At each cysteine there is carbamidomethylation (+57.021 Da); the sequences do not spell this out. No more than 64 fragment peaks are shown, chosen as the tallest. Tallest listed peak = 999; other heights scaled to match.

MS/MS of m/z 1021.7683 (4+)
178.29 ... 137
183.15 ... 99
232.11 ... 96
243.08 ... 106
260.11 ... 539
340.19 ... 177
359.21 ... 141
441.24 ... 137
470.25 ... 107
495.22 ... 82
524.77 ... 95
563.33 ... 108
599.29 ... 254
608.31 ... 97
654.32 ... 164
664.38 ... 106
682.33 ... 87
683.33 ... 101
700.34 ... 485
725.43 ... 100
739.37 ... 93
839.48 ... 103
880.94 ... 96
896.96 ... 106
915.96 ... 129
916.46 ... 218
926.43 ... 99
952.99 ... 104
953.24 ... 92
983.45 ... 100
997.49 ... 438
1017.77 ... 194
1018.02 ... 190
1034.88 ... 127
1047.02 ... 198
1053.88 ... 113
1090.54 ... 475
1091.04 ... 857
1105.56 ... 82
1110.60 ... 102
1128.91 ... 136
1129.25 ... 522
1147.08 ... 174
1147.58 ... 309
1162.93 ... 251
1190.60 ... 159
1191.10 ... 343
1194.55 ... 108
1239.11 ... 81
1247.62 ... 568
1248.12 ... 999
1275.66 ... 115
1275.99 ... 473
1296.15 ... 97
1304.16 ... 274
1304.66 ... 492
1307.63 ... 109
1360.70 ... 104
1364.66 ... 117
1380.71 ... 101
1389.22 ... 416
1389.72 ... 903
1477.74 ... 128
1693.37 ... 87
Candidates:
  VCPIETPEGPNIGLINSLSVYAQTNE(+14.02)YGFLETPYRK [0.75]
  VCPIETPEGPNIGLINSLSVYAQTNEYGFLE(+14.02)TPYRK [0.05]
The fragments leave the site open.
Neutral mass: 4083.044 Da
Annotation for the leading candidate: 1248.12 = y21^2 isotope; 1389.72 = y24^2 isotope; 1091.04 = y18^2 isotope; 1247.62 = y21^2; 260.11 = b2; 1129.25 = y30^3 isotope; 1304.66 = y22^2 isotope; 700.34 = b6; 1090.54 = y18^2; 1275.99 = y34^3 isotope; 997.49 = y16^2; 1389.22 = y24^2; 1191.10 = y20^2 isotope; 1147.58 = y19^2 isotope; 1304.16 = y22^2; 599.29 = b5; 916.46 = y15^2 isotope; 1047.02 = y17^2; 340.19 = internal PIE; 1147.08 = y19^2; 1190.60 = y20^2; 441.24 = internal PIET; 1128.91 = y30^3; 915.96 = y15^2; 1477.74 = b14; 1364.66 = b13; 1275.66 = y34^3; 1307.63 = b12; 563.33 = y4; 1194.55 = b11; 470.25 = b4; 664.38 = y5; 1360.70 = y23^2; 1110.60 = y9; 1380.71 = y24-NH3^2; 983.45 = b9; 926.43 = b8; 608.31 = internal PEGPNI; 232.11 = a2; 682.33 = b6-H2O; 495.22 = internal PEGPN; 1239.11 = y21-NH3^2

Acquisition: The origin of the sample is Escherichia coli. Conditions of this sample: fraction: peptide SEC fraction 5. Protease: trypsin. The mass spectrometer used was Orbitrap Fusion Lumos, with HCD as the fragmentation method.